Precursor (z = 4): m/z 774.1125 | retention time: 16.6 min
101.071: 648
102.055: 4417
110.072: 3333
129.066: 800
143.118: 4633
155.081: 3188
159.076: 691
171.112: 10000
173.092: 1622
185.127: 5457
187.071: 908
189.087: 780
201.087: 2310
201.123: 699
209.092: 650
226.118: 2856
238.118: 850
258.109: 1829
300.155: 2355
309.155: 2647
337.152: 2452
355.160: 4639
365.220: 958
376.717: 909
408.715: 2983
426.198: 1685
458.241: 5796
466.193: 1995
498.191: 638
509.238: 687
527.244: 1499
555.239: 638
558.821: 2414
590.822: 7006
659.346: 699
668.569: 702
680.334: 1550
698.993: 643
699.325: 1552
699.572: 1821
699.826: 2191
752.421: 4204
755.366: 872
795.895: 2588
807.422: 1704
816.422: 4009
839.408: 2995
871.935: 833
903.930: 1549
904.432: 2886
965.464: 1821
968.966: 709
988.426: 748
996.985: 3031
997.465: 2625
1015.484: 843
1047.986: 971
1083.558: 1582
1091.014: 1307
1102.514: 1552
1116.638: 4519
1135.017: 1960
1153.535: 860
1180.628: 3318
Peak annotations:
- 185.127: y1 +R[Label:13C(6)15N(4)]
- 816.422: y6
- 408.715: y6++
- 1180.628: y10
- 590.822: y10++
- 659.346: y11++ +H
- 795.895: y14++ +GSE
- 839.408: y15++ +S
- 903.930: y16++ +E
- 996.985: y18++ +GE
- 1091.014: y20++ +ST
- 699.325: y27++++
- 171.112: b2 +VA
- 300.155: b3 +E
- 752.421: y6-CH4SO
- 376.717: y6-CH4SO++
- 1116.638: y10-CH4SO
- 558.821: y10-CH4SO++
- 871.935: y16-CH4SO++
- 143.118: a2
- 226.118: int. PGA
- 258.109: int. GAE
- 355.160: int. AEPG
- 426.198: int. PGAEA
- 527.244: int. PGAEAT
- 102.055: immonium E
- 110.072: immonium H
- 699.572: y27++++ isotope
- 699.826: y27++++ 2nd isotope
- 904.432: y16++ isotope
Putative peptide: VAEPGAEATSSTGEESGSEHPPAVPM[Oxidation]HNK[Label:13C(6)15N(2)]R[Label:13C(6)15N(4)] (0.85); else another sequence or form (0.15)
Molecular formula: C114[13C]12H199N33[15N]6O49S
Calculated mass: 3092.4224 Da
Precursor mass error: -0.5 ppm
Share of listed intensity explained: 66%
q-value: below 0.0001
Protein's organism: Homo sapiens

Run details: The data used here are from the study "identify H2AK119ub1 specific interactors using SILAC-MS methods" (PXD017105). Biological source: Homo sapiens. Enzyme used for proteolysis: trypsin. Mass spectrometer: Q Exactive. Fragmentation method: HCD.